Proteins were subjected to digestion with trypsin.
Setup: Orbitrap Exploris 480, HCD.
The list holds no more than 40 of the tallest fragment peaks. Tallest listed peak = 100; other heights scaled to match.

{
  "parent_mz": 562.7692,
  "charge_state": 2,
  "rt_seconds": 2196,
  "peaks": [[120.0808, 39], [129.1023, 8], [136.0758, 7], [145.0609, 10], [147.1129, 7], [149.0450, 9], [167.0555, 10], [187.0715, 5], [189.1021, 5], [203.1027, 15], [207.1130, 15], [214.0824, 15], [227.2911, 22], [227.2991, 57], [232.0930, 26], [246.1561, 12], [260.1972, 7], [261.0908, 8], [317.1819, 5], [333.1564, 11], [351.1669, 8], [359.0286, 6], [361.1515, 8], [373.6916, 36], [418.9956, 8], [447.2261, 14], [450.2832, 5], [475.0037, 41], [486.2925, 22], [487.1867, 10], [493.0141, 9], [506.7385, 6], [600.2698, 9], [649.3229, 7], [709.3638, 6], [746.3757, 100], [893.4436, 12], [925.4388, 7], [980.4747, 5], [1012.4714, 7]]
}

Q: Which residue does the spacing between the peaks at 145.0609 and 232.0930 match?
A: The step is 87.0321; serine (S) has residue mass 87.0320 and matches it.

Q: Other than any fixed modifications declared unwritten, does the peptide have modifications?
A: Yes; dioxidation on M6.

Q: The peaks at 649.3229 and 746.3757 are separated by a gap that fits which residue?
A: Peak-to-peak difference 97.0528; matches proline (P), residue mass 97.0528.

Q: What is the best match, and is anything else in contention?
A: SGSFPM(+31.99)PELK
Probability correct: 90%

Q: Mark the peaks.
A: immonium F at 120.0808, y1-H2O at 129.1023, b2 at 145.0609, y1 at 147.1129, b3-H2O at 214.0824, b3 at 232.0930, y2 at 260.1972, int(PM(+31.99)) at 261.0908, b4-H2O at 361.1515, y6²⁺ at 373.6916, y7²⁺ at 447.2261, y4 at 486.2925, int(PM(+31.99)PE) at 487.1867, int(PM(+31.99)PEL) at 600.2698, y5 at 649.3229, y6 at 746.3757, y7 at 893.4436, y8 at 980.4747